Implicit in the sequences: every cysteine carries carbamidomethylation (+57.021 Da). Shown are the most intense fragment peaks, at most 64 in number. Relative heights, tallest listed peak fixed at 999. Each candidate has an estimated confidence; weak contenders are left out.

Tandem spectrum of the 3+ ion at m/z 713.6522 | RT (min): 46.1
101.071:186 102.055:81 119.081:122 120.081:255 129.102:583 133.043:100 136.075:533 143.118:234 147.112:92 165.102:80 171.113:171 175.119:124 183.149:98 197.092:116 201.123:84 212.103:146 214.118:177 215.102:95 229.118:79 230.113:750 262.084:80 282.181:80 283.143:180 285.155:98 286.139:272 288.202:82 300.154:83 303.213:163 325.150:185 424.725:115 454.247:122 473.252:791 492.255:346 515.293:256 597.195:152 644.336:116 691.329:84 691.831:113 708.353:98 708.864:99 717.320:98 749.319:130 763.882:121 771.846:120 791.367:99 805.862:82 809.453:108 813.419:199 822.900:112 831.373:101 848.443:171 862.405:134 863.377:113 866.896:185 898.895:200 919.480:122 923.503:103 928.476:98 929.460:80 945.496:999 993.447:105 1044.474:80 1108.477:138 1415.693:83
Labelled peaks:
- 147.112: y1 +K
- 303.213: y2 +R
- 515.293: y4 +PD
- 644.336: y5 +E
- 791.367: y6 +M[Oxidation]
- 862.405: y7 +A
- 993.447: y8 +M
- 1108.477: y9 +D
- 749.319: y12^2 +M[Oxidation]EL
- 805.862: y13^2 +L
- 863.377: y14^2 +D
- 898.895: y15^2 +A
- 215.102: b2 +[Acetyl]-AT
- 129.102: y1-18
- 1044.474: y9-64
- 717.320: y12-64^2
- 831.373: y14-64^2
- 866.896: y15-64^2
- 197.092: b2-18
- 325.150: b3-18
- 101.071: immonium Q
- 102.055: immonium E
Interpretation: [Acetyl]-ATQADLM[Oxidation]ELDMAM[Oxidation]EPDRK
Match confidence: 0.99
Modified residues: acetylation on the N-terminus, oxidation on M7 and oxidation on M13; Chemical formula: C86H143N23O34S3; Source protein: Catenin beta-1 (CTNNB1, P35222); Location: 2-19; Order taken from the database: A1-T2, M7-L9, P15-D16

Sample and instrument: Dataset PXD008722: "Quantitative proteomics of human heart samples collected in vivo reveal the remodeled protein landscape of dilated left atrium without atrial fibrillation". The sample was obtained from Homo sapiens. The sample: material: right atrium biopsy; clinical group: mitral valve regurgitation; fraction: 12. The digest was prepared with trypsin. The instrument in this experiment was Q Exactive; ions were fragmented by HCD.